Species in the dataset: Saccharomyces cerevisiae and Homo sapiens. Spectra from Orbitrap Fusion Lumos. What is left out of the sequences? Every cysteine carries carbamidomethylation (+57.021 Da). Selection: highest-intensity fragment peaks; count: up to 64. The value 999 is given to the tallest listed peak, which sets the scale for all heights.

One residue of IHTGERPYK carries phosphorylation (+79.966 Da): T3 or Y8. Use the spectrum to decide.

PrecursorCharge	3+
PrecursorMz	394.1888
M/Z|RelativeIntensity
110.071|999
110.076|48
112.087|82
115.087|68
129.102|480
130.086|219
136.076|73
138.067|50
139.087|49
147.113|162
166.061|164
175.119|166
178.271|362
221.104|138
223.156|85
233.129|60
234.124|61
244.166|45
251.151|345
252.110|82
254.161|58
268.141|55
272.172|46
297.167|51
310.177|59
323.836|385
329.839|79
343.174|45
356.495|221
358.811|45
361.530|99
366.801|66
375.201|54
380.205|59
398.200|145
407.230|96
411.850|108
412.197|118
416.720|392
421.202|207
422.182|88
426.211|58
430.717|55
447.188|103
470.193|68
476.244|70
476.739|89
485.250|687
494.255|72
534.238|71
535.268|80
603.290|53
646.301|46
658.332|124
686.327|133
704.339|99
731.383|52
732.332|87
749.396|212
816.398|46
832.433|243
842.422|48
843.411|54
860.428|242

Answer: T3 (IHT[Phospho]GERPYK). A fit to y2 at 310.177, y3 at 407.230 and y6 at 749.396 is obtained with T3 and not with Y8.

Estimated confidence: 0.99
Peak identities: immonium H at 110.071, y8-H3PO4++ at 485.250, y1-H2O at 129.102, y7-H3PO4++ at 416.720, b2 at 251.151, y7-H3PO4 at 832.433, y8+++ at 356.495, y1-NH3 at 130.086, y6 at 749.396, y1 at 147.113, precursor-H3PO4+++ at 361.530, y3 at 407.230, a2 at 223.156, immonium R-NH3 at 112.087, immonium Y at 136.076, y8++ at 534.238, y2 at 310.177, RP internal at 254.161, y6++ at 375.201, y6-H2O at 731.383, GER internal at 343.174